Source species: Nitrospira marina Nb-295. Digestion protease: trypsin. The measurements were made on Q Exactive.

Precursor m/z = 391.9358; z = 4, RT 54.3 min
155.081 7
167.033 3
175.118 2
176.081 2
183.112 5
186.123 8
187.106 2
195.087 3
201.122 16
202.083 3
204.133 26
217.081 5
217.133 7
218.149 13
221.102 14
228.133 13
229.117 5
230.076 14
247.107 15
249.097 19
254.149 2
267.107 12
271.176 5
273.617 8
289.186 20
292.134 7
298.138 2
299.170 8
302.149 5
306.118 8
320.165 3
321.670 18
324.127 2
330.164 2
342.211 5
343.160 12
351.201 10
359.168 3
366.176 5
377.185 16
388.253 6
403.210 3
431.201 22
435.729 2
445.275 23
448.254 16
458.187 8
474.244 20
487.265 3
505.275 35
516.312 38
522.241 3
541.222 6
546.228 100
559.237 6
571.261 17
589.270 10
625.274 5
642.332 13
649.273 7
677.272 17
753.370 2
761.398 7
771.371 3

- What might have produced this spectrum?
  1) EYRDMVEHGPFGK: confident, 99%

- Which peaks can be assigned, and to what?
  204.133 -> y2 +GK, 351.201 -> y3 +F, 448.254 -> y4 +P, 505.275 -> y5 +G, 642.332 -> y6 +H, 321.670 -> y6²⁺, 771.371 -> y7 +E, 435.729 -> y8²⁺ +V, 559.237 -> b9²⁺, 186.123 -> y2-H2O, 187.106 -> y2-NH3, 753.370 -> y7-H2O, 377.185 -> y7-H2O²⁺, 431.201 -> b3-H2O, 546.228 -> b4-H2O, 273.617 -> b4-H2O²⁺, 677.272 -> b5-H2O, 522.241 -> precursor³⁺, 155.081 -> internal-GP, 195.087 -> internal-HG, 201.122 -> internal-VE-CO, 229.117 -> internal-VE, 249.097 -> internal-EH-H2O, 267.107 -> internal-EH, 302.149 -> internal-GPF, 306.118 -> internal-EHG-H2O, 324.127 -> internal-EHG, 359.168 -> internal-GPFG, 366.176 -> internal-VEH

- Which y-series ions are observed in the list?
  y2, y3, y4, y5, y6, y7 and y8.

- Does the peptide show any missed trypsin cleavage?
  1, after R3.